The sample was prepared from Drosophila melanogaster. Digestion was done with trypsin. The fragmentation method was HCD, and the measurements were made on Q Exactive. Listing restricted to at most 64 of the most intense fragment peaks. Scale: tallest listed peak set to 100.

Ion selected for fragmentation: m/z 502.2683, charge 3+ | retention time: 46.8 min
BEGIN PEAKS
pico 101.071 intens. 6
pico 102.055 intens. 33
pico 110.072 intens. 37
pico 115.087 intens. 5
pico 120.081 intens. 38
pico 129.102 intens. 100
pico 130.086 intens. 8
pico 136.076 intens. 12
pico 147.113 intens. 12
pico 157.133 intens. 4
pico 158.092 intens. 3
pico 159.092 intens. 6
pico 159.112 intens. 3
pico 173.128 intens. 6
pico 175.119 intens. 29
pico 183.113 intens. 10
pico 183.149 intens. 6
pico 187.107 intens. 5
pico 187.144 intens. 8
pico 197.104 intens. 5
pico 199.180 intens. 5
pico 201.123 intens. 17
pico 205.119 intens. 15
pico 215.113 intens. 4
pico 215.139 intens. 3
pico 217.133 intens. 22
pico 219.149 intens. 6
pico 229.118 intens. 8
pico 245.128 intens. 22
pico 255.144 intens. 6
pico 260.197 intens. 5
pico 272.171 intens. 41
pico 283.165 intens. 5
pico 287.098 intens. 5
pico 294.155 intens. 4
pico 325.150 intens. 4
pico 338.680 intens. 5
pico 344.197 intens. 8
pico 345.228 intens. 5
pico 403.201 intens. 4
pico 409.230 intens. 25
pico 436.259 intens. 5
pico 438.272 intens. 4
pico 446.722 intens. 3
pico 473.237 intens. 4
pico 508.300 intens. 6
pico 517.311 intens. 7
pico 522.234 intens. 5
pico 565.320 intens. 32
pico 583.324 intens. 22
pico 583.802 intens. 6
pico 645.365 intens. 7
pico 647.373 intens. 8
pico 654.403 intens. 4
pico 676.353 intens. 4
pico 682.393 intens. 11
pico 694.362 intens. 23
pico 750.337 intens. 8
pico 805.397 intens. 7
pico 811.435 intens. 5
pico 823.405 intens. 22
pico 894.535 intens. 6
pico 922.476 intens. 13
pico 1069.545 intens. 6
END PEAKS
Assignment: [-17.0265]-QVKPFVEEGVHPR (confidence 99%)
Chemical formula: C69H105N19O19
Calculated mass: 1503.7834 Da
Cleavages seen: 10 of 12
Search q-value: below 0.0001
Organism: Drosophila melanogaster
Neutral mass: 1503.783 Da
Peak annotations:
272.17	y2
120.08	imm. F
110.07	imm. H
102.06	imm. E
565.32	y5
175.12	y1
409.23	y3
694.36	y6
823.41	y7
217.13	int(PF-CO)
583.32	b5
245.13	int(PF)
201.12	int(VE-CO)
205.12	y3^2
922.48	y8
682.39	b6
183.11	a2
229.12	int(VE)
344.20	int(PFV)
805.40	y7-H2O
1069.55	y9
508.30	y4
255.14	y2-NH3
583.80	y10^2
101.07	imm. Q
338.68	y6-H2O^2
436.26	b4
283.17	y5^2
811.44	b7
676.35	y6-H2O
473.24	int(PFVE)
403.20	y7-H2O^2
294.16	int(GVH)
158.09	y1-NH3